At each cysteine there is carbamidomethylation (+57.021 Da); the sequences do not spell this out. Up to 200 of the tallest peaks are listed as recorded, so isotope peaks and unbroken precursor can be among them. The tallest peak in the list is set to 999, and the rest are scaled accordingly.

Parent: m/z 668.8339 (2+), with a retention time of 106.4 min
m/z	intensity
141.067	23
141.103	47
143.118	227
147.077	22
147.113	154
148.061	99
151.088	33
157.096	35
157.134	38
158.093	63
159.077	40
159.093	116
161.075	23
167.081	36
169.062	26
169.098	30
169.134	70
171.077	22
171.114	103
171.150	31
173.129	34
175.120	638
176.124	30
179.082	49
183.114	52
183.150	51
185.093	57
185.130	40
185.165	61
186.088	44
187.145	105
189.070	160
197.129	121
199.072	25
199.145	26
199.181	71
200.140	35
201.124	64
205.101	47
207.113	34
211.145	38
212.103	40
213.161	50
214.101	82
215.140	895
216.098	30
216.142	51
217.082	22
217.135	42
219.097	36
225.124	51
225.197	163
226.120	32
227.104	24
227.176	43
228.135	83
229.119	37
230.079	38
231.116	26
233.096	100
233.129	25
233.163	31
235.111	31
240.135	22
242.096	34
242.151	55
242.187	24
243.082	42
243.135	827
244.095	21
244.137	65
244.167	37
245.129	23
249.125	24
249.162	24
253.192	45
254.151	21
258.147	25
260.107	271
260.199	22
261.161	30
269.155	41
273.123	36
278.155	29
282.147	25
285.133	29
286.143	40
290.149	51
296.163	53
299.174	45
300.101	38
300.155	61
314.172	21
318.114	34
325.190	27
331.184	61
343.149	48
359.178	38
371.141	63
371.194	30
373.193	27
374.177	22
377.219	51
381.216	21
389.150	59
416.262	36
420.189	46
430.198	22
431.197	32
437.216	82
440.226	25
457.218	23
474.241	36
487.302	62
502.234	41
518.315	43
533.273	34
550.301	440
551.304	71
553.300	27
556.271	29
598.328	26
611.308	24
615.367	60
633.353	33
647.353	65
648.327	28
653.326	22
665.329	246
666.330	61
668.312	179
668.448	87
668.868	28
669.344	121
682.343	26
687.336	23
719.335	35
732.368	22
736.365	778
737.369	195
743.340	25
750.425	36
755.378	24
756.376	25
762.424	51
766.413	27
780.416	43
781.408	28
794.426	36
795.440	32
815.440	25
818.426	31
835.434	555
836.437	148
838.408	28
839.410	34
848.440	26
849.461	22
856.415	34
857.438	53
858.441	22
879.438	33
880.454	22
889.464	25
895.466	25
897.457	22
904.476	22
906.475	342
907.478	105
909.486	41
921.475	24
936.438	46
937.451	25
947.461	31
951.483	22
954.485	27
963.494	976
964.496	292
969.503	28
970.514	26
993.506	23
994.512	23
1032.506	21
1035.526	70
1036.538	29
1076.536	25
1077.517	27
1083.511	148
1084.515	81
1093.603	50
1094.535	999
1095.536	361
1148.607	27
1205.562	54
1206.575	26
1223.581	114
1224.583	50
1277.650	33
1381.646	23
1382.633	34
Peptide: LEMGAVADLFDR - secure
Mods: none; Mass error: +3.0 ppm; Measured neutral mass: 1335.653 Da; Order not shown by the fragments: none
Peak assignments:
1094.535,y10
963.494,y9
215.140,a2
243.135,b2
736.365,y6
175.120,y1
835.434,y7
550.301,y4
1095.536,y10+i
906.475,y8
964.496,y9+i
260.107,MGA internal
665.329,y5
143.118,AV-CO internal
737.369,y6+i
189.070,MG internal
836.437,y7+i
1223.581,y11
907.478,y8+i
171.114,AV internal
228.135,GAV internal
437.216,y3
551.304,y4+i
244.137,b2+i
201.124,DL-CO internal
158.093,y1-NH3
666.330,y5+i
300.155,ADL internal
389.150,EMGA internal
242.151,AVA internal
1205.562,y11-H2O
216.142,a2+i
290.149,y2
225.124,b2-H2O
1224.583,y11+i
420.189,y3-NH3
299.174,GAVA internal
502.234,b5
286.143,VAD internal
300.101,EMG-H2O internal
359.178,MGAV internal
229.119,DL internal
474.241,a5
273.123,y2-NH3
719.335,y6-NH3
533.273,y4-NH3
318.114,EMG internal
431.197,b4
233.163,LF-CO internal
261.161,LF internal
176.124,y1+i
1077.517,y10-NH3
1206.575,y11-H2O+i
161.075,MG-CO internal
374.177,b3

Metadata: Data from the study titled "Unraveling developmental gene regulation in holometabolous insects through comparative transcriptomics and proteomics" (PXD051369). In terms of species, the sample is from Bombyx mori. The sample: material: whole animal; time: pupa, day 3 post-pupation; stage: pupa. For digestion, trypsin was used. Which instrument and fragmentation? Orbitrap Exploris 480 and HCD.